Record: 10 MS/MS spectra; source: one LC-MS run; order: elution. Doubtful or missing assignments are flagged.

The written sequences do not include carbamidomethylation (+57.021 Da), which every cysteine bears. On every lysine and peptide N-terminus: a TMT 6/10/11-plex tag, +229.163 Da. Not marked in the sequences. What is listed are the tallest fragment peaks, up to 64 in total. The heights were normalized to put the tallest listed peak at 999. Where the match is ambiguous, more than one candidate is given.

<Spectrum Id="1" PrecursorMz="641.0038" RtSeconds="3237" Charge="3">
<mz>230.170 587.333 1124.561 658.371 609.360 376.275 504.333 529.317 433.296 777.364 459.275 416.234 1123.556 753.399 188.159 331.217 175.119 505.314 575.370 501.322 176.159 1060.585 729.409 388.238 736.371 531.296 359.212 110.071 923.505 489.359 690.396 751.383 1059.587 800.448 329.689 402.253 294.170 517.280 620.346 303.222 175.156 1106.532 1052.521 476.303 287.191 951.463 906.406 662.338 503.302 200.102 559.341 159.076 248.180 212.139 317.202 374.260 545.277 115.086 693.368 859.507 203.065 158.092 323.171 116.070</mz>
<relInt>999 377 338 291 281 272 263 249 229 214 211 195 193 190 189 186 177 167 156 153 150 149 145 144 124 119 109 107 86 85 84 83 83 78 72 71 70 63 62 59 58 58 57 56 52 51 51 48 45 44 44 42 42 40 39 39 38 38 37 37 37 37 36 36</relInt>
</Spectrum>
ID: SAAQAAAQTN(deam)SN(deam)AAGK (80%); SAAQAAAQ(deam)TNSN(deam)AAGK (15%)
Peak identities (top candidate): whole tag (230.170) | b4+ (587.333) | b5+ (658.371) | y1+ (376.275) | y3+ (504.333) | y2+ (433.296) | b3+ (459.275) | y4+ (575.370) | b6+ (729.409) | b2+ (388.238) | y5+ (690.396) | b7+ (800.448) | int. AAG (200.102) | a4+ (559.341) | b1+ (317.202)

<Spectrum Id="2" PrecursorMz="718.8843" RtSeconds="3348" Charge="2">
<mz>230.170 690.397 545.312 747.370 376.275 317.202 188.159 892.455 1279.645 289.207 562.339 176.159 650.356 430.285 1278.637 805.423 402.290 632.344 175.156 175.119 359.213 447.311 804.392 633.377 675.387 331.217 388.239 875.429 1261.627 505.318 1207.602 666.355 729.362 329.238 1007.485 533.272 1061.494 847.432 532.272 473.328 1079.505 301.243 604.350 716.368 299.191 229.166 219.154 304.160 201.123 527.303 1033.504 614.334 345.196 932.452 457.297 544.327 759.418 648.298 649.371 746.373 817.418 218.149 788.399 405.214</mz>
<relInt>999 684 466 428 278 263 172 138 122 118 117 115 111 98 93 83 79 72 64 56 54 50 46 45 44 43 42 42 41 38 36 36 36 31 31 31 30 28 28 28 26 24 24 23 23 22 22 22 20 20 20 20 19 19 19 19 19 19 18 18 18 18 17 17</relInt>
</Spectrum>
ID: SLDSN(deam)GAGEK (99%)
Peak identities: whole tag (230.170) | y5+ (690.397) | b3+ (545.312) | b5+ (747.370) | y1+ (376.275) | b1+ (317.202) | y7+ (892.455) | a1+ (289.207) | y3+ (562.339) | b2+ (430.285) | y6+ (805.423) | a2+ (402.290) | b4+ (632.344) | b6+ (804.392) | y4+ (633.377) | b7+ (875.429) | y2+ (505.318) | b5-H2O+ (729.362) | y8+ (1007.485) | b9+ (1061.494) | a7+ (847.432) | a4+ (604.350) | b3-H2O+ (527.303) | a9+ (1033.504) | b4-H2O+ (614.334) | b8+ (932.452) | y3-H2O+ (544.327) | y6-NH3+ (788.399)

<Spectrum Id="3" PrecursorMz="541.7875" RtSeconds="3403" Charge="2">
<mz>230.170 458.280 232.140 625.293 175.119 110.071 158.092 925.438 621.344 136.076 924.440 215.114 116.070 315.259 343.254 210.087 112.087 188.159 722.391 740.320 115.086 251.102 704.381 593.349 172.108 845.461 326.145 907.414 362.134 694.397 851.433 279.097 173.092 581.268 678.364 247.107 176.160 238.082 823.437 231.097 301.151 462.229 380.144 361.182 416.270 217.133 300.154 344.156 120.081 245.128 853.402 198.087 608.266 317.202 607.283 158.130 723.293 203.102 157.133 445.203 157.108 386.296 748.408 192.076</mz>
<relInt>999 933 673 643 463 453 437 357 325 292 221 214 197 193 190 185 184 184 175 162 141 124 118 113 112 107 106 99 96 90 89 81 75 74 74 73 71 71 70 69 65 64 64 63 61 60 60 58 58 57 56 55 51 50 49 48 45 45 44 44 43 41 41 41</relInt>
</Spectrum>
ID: IN(deam)YTEGR (99%)
Peak identities: whole tag (230.170) | b2+ (458.280) | y2+ (232.140) | y5+ (625.293) | y1+ (175.119) | y1-NH3+ (158.092) | b3+ (621.344) | imm. Y (136.076) | y2-NH3+ (215.114) | a1+ (315.259) | b1+ (343.254) | imm. R-NH3 (112.087) | b4+ (722.391) | y6+ (740.320) | int. N(deam)Y-CO (251.102) | b4-H2O+ (704.381) | a3+ (593.349) | int. N(deam)YT-H2O (362.134) | a4+ (694.397) | b5+ (851.433) | int. N(deam)Y (279.097) | a5+ (823.437) | int. TE (231.097) | y4+ (462.229) | int. N(deam)YT (380.144) | y3+ (361.182) | y3-NH3+ (344.156) | y5-NH3+ (608.266) | y5-H2O+ (607.283) | y6-NH3+ (723.293) | int. TE-CO (203.102) | y4-NH3+ (445.203) | y1-H2O+ (157.108)

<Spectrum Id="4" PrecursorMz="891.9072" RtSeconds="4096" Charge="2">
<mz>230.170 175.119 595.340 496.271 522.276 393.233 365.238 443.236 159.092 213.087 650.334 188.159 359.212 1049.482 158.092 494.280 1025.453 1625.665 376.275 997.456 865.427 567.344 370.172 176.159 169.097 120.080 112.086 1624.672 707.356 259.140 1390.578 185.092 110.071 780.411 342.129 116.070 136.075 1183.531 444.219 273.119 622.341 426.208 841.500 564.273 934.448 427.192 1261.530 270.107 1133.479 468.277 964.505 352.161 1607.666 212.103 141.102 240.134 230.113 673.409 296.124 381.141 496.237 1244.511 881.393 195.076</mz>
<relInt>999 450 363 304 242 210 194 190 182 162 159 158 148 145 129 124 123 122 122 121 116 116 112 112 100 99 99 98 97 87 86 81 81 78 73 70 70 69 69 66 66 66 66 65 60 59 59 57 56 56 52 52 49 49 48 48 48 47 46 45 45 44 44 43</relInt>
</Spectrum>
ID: YEQGTGCWQGPN(deam)R (99%)
Peak identities: whole tag (230.170) | y1+ (175.119) | b2+ (522.276) | b1+ (393.233) | a1+ (365.238) | imm. W (159.092) | b3+ (650.334) | y1-NH3+ (158.092) | a2+ (494.280) | b7+ (1025.453) | a7+ (997.456) | b6+ (865.427) | y3-NH3+ (370.172) | imm. R-NH3 (112.086) | b4+ (707.356) | y12+ (1390.578) | imm. Y (136.075) | y4+ (444.219) | y2-NH3+ (273.119) | a3+ (622.341) | y4-H2O+ (426.208) | y4-NH3+ (427.192) | y11+ (1261.530) | int. GPN(deam) (270.107) | y10+ (1133.479) | y11-NH3+ (1244.511)

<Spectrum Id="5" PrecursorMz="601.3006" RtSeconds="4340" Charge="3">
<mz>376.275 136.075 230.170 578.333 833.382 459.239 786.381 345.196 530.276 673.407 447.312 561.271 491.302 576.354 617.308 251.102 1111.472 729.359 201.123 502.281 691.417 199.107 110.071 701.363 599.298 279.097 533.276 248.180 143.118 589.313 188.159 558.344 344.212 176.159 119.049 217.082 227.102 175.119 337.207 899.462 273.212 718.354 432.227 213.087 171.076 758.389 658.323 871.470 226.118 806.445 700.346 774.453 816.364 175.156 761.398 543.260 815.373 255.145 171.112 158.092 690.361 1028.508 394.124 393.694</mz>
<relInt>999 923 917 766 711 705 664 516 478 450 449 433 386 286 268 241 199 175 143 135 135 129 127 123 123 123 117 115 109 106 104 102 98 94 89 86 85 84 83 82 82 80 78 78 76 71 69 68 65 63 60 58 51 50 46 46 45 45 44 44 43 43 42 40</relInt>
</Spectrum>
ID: N(deam)NASTDYDLSDK (75%); NN(deam)ASTDYDLSDK (20%)
Peak identities (top candidate): y1+ (376.275) | imm. Y (136.075) | whole tag (230.170) | y3+ (578.333) | b6+ (833.382) | b2+ (459.239) | b1+ (345.196) | b3+ (530.276) | y4-H2O+ (673.407) | y2+ (491.302) | b4+ (617.308) | int. DY-CO (251.102) | b8+ (1111.472) | int. LS (201.123) | a3+ (502.281) | y4+ (691.417) | b4-H2O+ (599.298) | int. DY (279.097) | a4+ (589.313) | int. TD (217.082) | y4-H2O++ (337.207) | b5+ (718.354) | y5+ (806.445) | b5-H2O+ (700.346) | b6-H2O+ (815.373) | a5+ (690.361) | int. DYD (394.124)

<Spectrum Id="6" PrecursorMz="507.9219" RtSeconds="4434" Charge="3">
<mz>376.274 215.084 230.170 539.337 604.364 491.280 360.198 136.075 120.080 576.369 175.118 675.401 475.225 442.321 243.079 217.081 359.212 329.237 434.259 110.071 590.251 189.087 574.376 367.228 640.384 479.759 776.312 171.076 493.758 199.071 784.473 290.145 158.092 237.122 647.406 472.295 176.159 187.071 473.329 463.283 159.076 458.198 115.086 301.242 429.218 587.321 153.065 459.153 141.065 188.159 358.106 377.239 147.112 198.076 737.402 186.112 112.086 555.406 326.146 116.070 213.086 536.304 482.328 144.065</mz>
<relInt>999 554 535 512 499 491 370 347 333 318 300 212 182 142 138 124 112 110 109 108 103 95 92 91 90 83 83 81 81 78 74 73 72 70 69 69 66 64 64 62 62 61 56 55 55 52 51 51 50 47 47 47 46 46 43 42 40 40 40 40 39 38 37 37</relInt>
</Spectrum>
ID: FGGLAAGEDN(deam)GQR (99%)
Peak identities: whole tag (230.170) | b4+ (604.364) | b3+ (491.280) | y3+ (360.198) | imm. F (120.080) | a4+ (576.369) | y1+ (175.118) | b5+ (675.401) | y4+ (475.225) | b2+ (434.259) | y5+ (590.251) | y7+ (776.312) | y1-NH3+ (158.092) | a5+ (647.406) | a3+ (463.283) | y4-NH3+ (458.198) | b1+ (377.239) | imm. R-NH3 (112.086)

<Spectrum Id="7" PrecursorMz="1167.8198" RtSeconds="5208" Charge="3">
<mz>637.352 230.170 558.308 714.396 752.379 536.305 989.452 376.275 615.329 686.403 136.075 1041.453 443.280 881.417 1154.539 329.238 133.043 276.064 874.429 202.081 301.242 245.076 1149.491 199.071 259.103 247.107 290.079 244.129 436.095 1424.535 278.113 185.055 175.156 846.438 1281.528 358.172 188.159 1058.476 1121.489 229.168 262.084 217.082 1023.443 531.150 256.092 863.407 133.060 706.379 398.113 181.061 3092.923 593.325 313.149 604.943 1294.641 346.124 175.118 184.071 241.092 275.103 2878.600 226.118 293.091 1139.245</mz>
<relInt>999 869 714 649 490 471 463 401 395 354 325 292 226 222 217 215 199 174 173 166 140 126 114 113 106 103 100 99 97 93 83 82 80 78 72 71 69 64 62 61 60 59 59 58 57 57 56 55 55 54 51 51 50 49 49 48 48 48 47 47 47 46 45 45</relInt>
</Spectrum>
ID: VNDGVCDCCDGTDEYNSGVICEN(deam)TCK at M+1 (85%)
Peak identities: y3+ (637.352) | whole tag (230.170) | b3+ (558.308) | b5+ (714.396) | y4+ (752.379) | y2+ (536.305) | b7+ (989.452) | y1+ (376.275) | b4+ (615.329) | a5+ (686.403) | imm. Y (136.075) | y6+ (1041.453) | b2+ (443.280) | y5+ (881.417) | y7+ (1154.539) | b1+ (329.238) | imm. C(cam) (133.043) | int. CD (276.064) | b6+ (874.429) | int. NS (202.081) | a1+ (301.242) | int. DE (245.076) | b8+ (1149.491) | int. TD-H2O (199.071) | int. NSG (259.103) | int. CE (290.079) | int. SGV (244.129) | int. CDC (436.095) | b10+ (1424.535) | int. YN (278.113) | a6+ (846.438) | int. NSGV (358.172) | a8+ (1121.489) | int. TC (262.084) | int. TD (217.082) | y6-H2O+ (1023.443) | y5-H2O+ (863.407) | int. TDE (346.124) | int. NS-H2O (184.071) | int. NSG-H2O (241.092) | int. SGV-H2O (226.118)

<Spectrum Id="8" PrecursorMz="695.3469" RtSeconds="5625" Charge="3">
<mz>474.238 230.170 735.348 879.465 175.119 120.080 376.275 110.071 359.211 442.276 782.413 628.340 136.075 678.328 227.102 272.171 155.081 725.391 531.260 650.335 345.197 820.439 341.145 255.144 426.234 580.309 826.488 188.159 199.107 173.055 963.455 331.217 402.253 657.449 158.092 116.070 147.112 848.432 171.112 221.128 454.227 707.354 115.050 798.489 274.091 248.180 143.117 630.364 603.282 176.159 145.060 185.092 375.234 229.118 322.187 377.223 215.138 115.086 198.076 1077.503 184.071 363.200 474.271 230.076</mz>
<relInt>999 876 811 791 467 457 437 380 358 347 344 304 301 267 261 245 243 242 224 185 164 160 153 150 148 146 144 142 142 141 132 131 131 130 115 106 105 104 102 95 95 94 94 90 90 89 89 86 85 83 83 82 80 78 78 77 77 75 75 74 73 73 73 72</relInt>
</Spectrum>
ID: EN(deam)GFGLDGGQPGPGEGLPR (99%)
Peak identities: b2+ (474.238) | whole tag (230.170) | b5+ (735.348) | y9+ (879.465) | y1+ (175.119) | imm. F (120.080) | b1+ (359.211) | y4+ (442.276) | y8+ (782.413) | y6+ (628.340) | b4+ (678.328) | y2+ (272.171) | int. PG (155.081) | y7+ (725.391) | b3+ (531.260) | a4+ (650.335) | a6+ (820.439) | int. GPGE (341.145) | y2-NH3+ (255.144) | int. N(deam)G (173.055) | b7+ (963.455) | a1+ (331.217) | y1-NH3+ (158.092) | b6+ (848.432) | int. GL (171.112) | int. PGEGL (454.227) | a5+ (707.354) | int. GG (115.050) | int. GL-CO (143.117) | int. N(deam)G-CO (145.060) | int. LD (229.118) | b9+ (1077.503) | y7++ (363.200) | int. DGG (230.076)

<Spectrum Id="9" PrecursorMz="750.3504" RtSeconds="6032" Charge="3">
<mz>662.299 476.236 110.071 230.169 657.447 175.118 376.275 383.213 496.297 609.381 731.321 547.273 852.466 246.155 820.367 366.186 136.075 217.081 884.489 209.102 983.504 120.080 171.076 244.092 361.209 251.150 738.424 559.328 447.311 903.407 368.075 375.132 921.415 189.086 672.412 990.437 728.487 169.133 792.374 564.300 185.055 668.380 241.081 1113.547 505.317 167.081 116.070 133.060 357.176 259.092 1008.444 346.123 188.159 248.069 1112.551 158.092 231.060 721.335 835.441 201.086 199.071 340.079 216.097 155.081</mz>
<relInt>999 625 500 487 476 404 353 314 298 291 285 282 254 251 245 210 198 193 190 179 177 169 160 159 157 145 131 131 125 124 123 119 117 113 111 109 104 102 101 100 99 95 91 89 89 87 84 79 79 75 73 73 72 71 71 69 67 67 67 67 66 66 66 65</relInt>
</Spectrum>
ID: MDAN(deam)SATSEEMNEIIHAR (99%)
Peak identities: b4+ (662.299) | b2+ (476.236) | imm. H (110.071) | whole tag (230.169) | y1+ (175.118) | y3+ (383.213) | y4+ (496.297) | y5+ (609.381) | b5-H2O+ (731.321) | b3+ (547.273) | y7+ (852.466) | y2+ (246.155) | b6+ (820.367) | y3-NH3+ (366.186) | int. SE (217.081) | int. HA (209.102) | y8+ (983.504) | int. TS-H2O (171.076) | int. NE (244.092) | b1+ (361.209) | int. IH (251.150) | y6+ (738.424) | b7-H2O+ (903.407) | int. EMN (375.132) | b7+ (921.415) | int. TS (189.086) | b8-H2O+ (990.437) | a6+ (792.374) | int. EE-H2O (241.081) | y9+ iso1 (1113.547) | int. NEI (357.176) | int. EE (259.092) | b8+ (1008.444) | int. SEE (346.123) | y9+ (1112.551) | y1-NH3+ (158.092) | y7-NH3+ (835.441) | int. SE-H2O (199.071) | int. NE-CO (216.097)

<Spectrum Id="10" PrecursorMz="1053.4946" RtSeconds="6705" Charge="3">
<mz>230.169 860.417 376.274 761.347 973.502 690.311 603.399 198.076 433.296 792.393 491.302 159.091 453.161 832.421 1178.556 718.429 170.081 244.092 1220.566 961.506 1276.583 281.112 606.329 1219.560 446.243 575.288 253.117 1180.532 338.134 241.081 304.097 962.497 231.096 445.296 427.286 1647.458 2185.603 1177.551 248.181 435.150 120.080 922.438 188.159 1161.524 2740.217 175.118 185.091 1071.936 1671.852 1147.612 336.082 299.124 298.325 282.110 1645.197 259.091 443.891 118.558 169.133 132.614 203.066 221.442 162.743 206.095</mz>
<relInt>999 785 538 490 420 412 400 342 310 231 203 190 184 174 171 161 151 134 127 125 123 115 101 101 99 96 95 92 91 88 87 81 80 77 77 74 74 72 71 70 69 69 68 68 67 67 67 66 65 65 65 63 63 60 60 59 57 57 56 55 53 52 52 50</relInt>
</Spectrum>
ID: TDEDAVLMDGMTESDTASVNEN(deam)GLGK (99%)
Peak identities: whole tag (230.169) | b6+ (860.417) | y1+ (376.274) | b5+ (761.347) | b7+ (973.502) | b4+ (690.311) | y4+ (603.399) | y2+ (433.296) | a6+ (832.421) | y5+ (718.429) | int. NE (244.092) | b9+ iso1 (1220.566) | y7+ (961.506) | b10+ (1276.583) | b9+ (1219.560) | b2+ (446.243) | b3+ (575.288) | int. MDG (304.097) | int. TE (231.096) | y9+ (1147.612) | int. SD (203.066)

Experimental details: The sample material stems from Homo sapiens. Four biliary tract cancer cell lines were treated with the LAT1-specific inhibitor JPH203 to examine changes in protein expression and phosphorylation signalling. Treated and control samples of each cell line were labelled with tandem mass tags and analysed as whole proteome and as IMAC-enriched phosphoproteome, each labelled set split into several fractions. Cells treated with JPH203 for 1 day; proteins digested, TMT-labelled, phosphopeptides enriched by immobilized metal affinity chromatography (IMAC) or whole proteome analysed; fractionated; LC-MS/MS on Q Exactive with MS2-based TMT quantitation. Experimental condition: strain: KKU-100; material: biliary tract cancer cells; extract: whole proteome. Digest: trypsin. Spectra were acquired on Q Exactive.